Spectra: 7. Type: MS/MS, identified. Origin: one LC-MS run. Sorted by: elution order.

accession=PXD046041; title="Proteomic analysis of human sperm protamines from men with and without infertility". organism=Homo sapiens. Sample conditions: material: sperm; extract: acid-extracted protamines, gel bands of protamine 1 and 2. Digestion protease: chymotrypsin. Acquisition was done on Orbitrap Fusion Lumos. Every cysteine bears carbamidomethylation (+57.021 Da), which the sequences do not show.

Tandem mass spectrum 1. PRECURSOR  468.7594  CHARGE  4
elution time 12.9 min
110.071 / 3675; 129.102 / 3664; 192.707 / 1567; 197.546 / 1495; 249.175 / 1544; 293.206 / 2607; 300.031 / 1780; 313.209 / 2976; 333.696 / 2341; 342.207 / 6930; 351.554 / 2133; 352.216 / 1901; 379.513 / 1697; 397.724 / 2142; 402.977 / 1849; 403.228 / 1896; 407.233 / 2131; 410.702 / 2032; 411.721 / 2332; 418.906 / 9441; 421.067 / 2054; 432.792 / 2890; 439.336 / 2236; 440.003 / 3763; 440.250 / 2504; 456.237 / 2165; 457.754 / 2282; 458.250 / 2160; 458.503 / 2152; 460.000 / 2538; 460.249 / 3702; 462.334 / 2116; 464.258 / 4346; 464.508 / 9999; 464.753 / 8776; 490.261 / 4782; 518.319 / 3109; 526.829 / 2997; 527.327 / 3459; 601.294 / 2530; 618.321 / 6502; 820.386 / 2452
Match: RRRVDQLKSDQSRLD (good, 90%)
Formula: C75H134N30O26; Mass error: -0.0 ppm; Source protein: Keratin, type II cytoskeletal 1 (KRT1, P04264); Location: 239-253
Peak assignments: 313.209 = b2, 333.696 = b5-NH3^2, 342.207 = b5^2, 351.554 = b8^3, 397.724 = b6-NH3^2, 403.228 = y3, 418.906 = b10^3, 464.258 = precursor-H2O^4, 464.508 = precursor-NH3^4, 490.261 = y4, 518.319 = b8-NH3^2, 526.829 = b8^2, 527.327 = b8^2 iso1, 601.294 = y5-NH3, 618.321 = y5, 820.386 = y7

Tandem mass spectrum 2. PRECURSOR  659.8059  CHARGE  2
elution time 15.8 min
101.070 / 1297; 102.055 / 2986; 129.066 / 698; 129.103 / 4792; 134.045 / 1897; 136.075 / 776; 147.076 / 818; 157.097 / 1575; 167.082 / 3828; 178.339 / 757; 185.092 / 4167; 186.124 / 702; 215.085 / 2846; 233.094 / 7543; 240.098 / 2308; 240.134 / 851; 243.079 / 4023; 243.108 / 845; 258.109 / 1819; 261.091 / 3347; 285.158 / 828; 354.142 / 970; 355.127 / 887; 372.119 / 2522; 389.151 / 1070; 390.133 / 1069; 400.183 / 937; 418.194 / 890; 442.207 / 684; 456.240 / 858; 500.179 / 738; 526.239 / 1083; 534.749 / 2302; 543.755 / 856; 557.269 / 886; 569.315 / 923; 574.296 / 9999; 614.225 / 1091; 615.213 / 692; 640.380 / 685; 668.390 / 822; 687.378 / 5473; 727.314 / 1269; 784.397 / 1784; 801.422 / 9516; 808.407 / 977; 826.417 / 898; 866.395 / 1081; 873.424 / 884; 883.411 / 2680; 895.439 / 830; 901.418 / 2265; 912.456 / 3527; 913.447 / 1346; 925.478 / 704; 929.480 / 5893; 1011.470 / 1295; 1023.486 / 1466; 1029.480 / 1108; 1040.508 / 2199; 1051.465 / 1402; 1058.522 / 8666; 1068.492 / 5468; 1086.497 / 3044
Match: EMEQNLRQGVD (firm, 99%)
Formula: C52H87N17O21S; Mass error: -0.8 ppm; Source protein: Keratin, type I cytoskeletal 9 (KRT9, P35527); Location: 244-254
Peak assignments: 101.070 = immonium Q, 102.055 = a1, 129.103 = internal GV-CO, 134.045 = y1, 157.097 = internal GV, 233.094 = a2, 240.098 = internal EQ-H2O, 243.079 = b2-H2O, 243.108 = internal QN, 258.109 = internal EQ, 261.091 = b2, 285.158 = internal QGV, 372.119 = b3-H2O, 389.151 = internal MEQ, 390.133 = b3, 400.183 = y4-H2O, 418.194 = y4, 442.207 = b7-H2O^2, 456.240 = y8-H2O^2, 500.179 = b4-H2O, 534.749 = b9-H2O^2, 543.755 = b9^2, 557.269 = y5-NH3, 574.296 = y5, 614.225 = b5-H2O, 615.213 = b5-NH3, 687.378 = y6, 727.314 = b6-H2O, 784.397 = y7-NH3, 801.422 = y7, 873.424 = a7, 883.411 = b7-H2O, 901.418 = b7, 912.456 = y8-NH3, 929.480 = y8, 1011.470 = b8-H2O, 1029.480 = b8, 1040.508 = y9-H2O, 1058.522 = y9, 1068.492 = b9-H2O, 1086.497 = b9

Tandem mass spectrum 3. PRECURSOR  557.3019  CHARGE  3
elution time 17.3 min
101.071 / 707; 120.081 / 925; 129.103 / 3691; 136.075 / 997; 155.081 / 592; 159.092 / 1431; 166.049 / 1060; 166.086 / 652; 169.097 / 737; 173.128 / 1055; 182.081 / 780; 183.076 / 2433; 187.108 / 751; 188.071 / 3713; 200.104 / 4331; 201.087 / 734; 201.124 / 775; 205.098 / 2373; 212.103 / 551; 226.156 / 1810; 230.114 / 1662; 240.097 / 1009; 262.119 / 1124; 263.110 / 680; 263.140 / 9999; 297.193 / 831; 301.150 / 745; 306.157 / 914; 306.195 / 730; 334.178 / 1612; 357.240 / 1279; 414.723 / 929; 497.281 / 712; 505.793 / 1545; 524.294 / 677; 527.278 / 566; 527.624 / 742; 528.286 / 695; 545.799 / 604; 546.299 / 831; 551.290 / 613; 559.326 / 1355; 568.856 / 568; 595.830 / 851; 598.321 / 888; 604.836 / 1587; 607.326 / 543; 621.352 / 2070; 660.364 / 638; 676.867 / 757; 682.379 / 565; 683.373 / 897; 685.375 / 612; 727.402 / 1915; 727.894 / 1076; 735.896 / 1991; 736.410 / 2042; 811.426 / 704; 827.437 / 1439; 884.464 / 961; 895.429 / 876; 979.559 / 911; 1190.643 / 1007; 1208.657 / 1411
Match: AQTQGPVKAETPKAPF (firm, 99%)
Formula: C75H120N20O23; Mass error: +0.2 ppm; Source protein: IQ domain-containing protein N (IQCN, Q9H0B3); Location: 312-327
Peak assignments: 101.071 = immonium Q, 120.081 = immonium F, 166.086 = y1, 183.076 = b2-NH3, 200.104 = b2, 263.140 = y2, 297.193 = internal PKA, 301.150 = b3, 334.178 = y3, 551.290 = precursor-H2O^3, 559.326 = y5, 621.352 = y12^2, 660.364 = y6, 676.867 = y13-NH3^2, 685.375 = y13^2, 727.402 = y14-NH3^2, 735.896 = y14^2

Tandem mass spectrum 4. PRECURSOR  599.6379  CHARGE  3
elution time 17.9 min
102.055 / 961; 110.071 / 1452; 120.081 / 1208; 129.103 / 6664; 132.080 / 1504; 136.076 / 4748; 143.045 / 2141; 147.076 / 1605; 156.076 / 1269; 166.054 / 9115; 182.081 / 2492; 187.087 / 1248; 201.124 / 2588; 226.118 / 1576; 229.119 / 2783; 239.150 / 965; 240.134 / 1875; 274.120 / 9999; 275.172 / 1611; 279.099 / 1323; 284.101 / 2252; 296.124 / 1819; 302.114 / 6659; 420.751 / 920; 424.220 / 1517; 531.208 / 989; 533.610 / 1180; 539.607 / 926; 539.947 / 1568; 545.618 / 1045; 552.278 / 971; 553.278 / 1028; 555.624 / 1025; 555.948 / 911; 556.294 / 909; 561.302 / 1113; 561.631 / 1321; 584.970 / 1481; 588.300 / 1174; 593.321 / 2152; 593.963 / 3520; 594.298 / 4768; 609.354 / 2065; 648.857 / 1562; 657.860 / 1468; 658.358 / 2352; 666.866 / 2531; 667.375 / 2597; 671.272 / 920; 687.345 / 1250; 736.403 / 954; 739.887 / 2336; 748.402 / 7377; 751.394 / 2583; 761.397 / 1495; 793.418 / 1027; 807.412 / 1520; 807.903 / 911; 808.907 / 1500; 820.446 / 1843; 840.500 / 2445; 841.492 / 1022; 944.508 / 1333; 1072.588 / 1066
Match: DWYDKKGPAAIQKNY (firm, 99%)
Formula: C83H121N21O24; Mass error: +1.4 ppm; Source protein: Keratin, type I cytoskeletal 9 (KRT9, P35527); Location: 187-201
Peak assignments: 136.076 = immonium Y, 182.081 = y1, 226.118 = internal GPA, 240.134 = internal PAA, 274.120 = a2, 279.099 = y2-NH3, 284.101 = b2-H2O, 296.124 = y2, 302.114 = b2, 424.220 = y3, 552.278 = y4, 593.963 = precursor-NH3^3, 594.298 = precursor-NH3^3 iso1, 609.354 = y11^2, 657.860 = y12-H2O^2, 658.358 = y12-NH3^2, 666.866 = y12^2, 687.345 = b12^2, 736.403 = y6, 739.887 = y13-NH3^2, 748.402 = y13^2, 751.394 = b13^2, 1072.588 = y10-NH3

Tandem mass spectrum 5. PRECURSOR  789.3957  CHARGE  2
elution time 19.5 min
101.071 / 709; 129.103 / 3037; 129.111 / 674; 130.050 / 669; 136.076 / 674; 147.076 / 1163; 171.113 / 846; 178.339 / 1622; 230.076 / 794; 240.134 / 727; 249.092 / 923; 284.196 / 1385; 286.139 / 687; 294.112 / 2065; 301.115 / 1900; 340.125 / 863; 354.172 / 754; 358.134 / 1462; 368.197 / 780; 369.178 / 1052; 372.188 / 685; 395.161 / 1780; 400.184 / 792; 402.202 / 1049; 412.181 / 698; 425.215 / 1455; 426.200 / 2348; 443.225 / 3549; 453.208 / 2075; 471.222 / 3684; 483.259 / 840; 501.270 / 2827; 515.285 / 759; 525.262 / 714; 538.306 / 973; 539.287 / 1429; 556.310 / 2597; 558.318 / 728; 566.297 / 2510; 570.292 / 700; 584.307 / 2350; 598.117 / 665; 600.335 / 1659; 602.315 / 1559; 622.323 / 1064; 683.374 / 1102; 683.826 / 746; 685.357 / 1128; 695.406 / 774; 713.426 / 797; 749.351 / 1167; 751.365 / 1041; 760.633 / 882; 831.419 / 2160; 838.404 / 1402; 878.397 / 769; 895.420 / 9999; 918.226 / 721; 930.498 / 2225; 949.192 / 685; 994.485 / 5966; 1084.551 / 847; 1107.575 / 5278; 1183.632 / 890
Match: AGGDGLLVGSEKVTM(ox)Q (firm, 99%)
Formula: C65H112N18O25S; Mass error: +0.1 ppm
Peak assignments: 101.071 = a2, 130.050 = y1-NH3, 147.076 = y1, 171.113 = internal GL, 230.076 = internal GGD, 249.092 = internal TM(ox), 284.196 = internal GLL, 286.139 = internal DGL, 294.112 = y2, 301.115 = b4, 340.125 = b5-H2O, 358.134 = b5, 395.161 = y3, 402.202 = internal GSEK, 443.225 = a6, 453.208 = b6-H2O, 471.222 = b6, 556.310 = a7, 566.297 = b7-H2O, 584.307 = b7, 602.315 = y11-NH3^2, 622.323 = y5, 683.374 = b8, 751.365 = y6, 831.419 = y8-CH4SO, 838.404 = y7, 878.397 = y8-NH3, 895.420 = y8, 994.485 = y9, 1084.551 = b12, 1107.575 = y10, 1183.632 = b13

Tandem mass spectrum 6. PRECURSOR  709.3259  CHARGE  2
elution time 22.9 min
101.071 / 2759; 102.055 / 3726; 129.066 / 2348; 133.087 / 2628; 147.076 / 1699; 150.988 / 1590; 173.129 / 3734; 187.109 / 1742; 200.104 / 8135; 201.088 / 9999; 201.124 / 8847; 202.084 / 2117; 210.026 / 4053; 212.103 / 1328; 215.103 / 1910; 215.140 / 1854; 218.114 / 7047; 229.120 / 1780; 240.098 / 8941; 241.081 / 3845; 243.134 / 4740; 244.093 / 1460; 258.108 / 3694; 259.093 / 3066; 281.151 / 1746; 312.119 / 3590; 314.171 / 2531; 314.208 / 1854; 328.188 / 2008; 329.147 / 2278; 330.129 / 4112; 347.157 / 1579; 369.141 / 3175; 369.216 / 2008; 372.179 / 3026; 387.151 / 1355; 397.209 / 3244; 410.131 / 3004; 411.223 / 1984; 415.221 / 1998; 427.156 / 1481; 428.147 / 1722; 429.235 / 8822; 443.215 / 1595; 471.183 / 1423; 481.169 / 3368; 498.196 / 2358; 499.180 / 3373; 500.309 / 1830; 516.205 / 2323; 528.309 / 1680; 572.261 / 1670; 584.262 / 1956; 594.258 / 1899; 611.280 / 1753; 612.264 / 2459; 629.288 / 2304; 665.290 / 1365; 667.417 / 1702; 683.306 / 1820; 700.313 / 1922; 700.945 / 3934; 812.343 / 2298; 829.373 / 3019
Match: SNDGAALAELEEQA (firm, 99%)
Formula: C57H92N16O26; Mass error: +0.3 ppm; Source protein: A-kinase anchor protein 4 (AKAP4, Q5JQC9); Location: 715-728
Peak assignments: 101.071 = immonium Q, 102.055 = immonium E, 200.104 = y2-H2O, 201.088 = y2-NH3, 202.084 = b2, 218.114 = y2, 244.093 = internal DGA, 314.171 = internal LAE, 329.147 = y3-H2O, 330.129 = y3-NH3, 347.157 = y3, 369.141 = internal EEQ-H2O, 372.179 = internal ELE, 387.151 = internal EEQ, 427.156 = b5-H2O, 428.147 = b5-NH3, 443.215 = internal AELE, 498.196 = b6-H2O, 499.180 = b6-NH3, 516.205 = b6, 572.261 = y5-NH3, 611.280 = b7-H2O, 612.264 = b7-NH3, 629.288 = b7, 683.306 = b8-NH3, 812.343 = b9-NH3, 829.373 = b9

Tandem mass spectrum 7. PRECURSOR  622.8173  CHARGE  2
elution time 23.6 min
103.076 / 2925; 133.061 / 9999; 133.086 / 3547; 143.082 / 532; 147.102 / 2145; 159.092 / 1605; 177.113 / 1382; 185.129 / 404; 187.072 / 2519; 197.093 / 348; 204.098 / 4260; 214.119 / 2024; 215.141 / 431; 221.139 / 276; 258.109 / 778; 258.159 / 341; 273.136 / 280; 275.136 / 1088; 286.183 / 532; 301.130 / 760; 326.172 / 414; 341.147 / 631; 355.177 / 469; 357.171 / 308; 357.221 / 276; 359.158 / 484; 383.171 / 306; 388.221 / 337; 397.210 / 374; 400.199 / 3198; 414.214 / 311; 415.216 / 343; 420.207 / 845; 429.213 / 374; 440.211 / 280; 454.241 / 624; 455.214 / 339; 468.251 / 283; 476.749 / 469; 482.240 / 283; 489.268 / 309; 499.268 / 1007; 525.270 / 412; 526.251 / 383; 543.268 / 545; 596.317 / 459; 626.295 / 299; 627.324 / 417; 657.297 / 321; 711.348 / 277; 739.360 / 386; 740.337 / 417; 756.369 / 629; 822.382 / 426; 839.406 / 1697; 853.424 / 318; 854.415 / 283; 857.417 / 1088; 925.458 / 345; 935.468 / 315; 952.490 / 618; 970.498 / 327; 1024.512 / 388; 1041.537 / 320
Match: VNWVQQ(deam)TLAAN (good, 90%); else VNWVQ(deam)QTLAAN (speculative, 10%)
Formula: C55H85N15O18; Mass error: +0.3 ppm; Source protein: Chymotrypsinogen A (P00766); Location: 235-245
Peak assignments under the best match: 133.061 = y1, 143.082 = internal AA, 159.092 = immonium W, 185.129 = internal LA, 187.072 = y2-NH3, 197.093 = b2-NH3, 204.098 = y2, 214.119 = b2, 215.141 = internal TL, 258.109 = y3-NH3, 273.136 = internal NW-CO, 275.136 = y3, 301.130 = internal NW, 341.147 = internal QQ(deam)T-H2O, 359.158 = internal QQ(deam)T, 383.171 = b3-NH3, 388.221 = y4, 400.199 = b3, 414.214 = internal WVQ, 482.240 = b4-NH3, 489.268 = y5, 499.268 = b4, 627.324 = b5, 756.369 = b6, 839.406 = b7-H2O, 857.417 = b7, 952.490 = b8-H2O, 970.498 = b8, 1024.512 = b9-NH3, 1041.537 = b9